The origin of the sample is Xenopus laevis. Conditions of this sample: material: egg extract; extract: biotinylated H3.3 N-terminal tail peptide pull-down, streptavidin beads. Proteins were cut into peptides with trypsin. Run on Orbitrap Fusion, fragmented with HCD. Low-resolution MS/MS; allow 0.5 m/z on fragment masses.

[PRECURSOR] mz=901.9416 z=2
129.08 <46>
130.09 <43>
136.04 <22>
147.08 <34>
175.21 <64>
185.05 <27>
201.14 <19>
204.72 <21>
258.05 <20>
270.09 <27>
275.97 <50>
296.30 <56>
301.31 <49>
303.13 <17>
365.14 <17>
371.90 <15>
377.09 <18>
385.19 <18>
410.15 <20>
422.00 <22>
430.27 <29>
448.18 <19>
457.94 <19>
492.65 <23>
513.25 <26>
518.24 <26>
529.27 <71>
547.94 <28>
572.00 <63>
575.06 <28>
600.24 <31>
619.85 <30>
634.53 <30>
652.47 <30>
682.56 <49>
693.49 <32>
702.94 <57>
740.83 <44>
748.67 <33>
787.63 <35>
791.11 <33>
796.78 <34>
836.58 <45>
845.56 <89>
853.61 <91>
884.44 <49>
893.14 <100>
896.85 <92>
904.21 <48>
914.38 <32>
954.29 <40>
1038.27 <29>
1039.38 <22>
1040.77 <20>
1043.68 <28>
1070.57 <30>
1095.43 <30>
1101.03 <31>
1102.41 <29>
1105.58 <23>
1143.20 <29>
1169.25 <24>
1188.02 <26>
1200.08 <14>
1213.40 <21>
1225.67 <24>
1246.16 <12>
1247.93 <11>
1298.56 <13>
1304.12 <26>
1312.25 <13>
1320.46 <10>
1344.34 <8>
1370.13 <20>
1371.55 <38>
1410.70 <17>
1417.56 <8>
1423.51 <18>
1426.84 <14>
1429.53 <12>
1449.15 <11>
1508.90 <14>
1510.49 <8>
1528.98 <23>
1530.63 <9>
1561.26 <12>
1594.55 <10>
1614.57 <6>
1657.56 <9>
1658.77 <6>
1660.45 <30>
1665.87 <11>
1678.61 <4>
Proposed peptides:
* (+42.01)-AALEERELSQEQTEK, 99%
Mods: acetylation on the N-terminus
Molecular formula: C74H123N21O31
Monoisotopic mass: 1801.8694 Da
Error: -0.4 ppm
Share of listed intensity explained: 18%
Bond coverage: 8 of 14
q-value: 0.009
Order not shown by the fragments: L3-L8, S9-Q10
Peak annotations:
- 129.08: y1-H2O
- 147.08: y1
- 185.05: b2
- 258.05: y2-H2O
- 270.09: a3
- 275.97: y2
- 377.09: y3
- 845.56: y14 2+
- 893.14: prec-H2O 2+
- 954.29: b8
- 1169.25: b10
- 1298.56: b11
- 1510.49: b13-NH3